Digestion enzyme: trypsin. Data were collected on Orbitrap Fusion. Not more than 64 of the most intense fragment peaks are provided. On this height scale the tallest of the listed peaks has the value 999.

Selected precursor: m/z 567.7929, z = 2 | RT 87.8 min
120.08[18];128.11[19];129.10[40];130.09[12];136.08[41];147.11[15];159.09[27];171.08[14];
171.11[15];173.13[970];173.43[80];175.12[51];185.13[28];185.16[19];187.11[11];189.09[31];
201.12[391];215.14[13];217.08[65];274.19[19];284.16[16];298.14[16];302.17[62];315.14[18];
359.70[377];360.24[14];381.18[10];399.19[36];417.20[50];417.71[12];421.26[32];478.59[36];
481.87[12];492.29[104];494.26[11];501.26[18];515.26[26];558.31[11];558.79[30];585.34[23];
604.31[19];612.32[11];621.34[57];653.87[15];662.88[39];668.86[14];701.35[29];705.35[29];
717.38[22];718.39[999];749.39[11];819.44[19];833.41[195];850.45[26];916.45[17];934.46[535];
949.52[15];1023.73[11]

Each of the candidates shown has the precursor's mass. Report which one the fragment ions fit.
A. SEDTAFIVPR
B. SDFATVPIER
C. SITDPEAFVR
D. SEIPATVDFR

C, peptide SITDPEAFVR. Matched b and y ions per candidate: 2 for A, 1 for B, 11 for C and 2 for D.

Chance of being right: 0.99
Interpreted peaks: 120.08 F immonium, 173.13 a2, 175.12 y1, 189.09 TD-28 internal, 201.12 b2, 215.14 IT internal, 217.08 TD internal, 274.19 y2, 284.16 b3-18, 298.14 PEA internal, 302.17 b3, 359.70 y6^2, 399.19 b4-18, 421.26 y3, 492.29 y4, 558.79 parent-18^2, 604.31 y5-17, 621.34 y5, 718.39 y6, 833.41 y7, 916.45 y8-18, 934.46 y8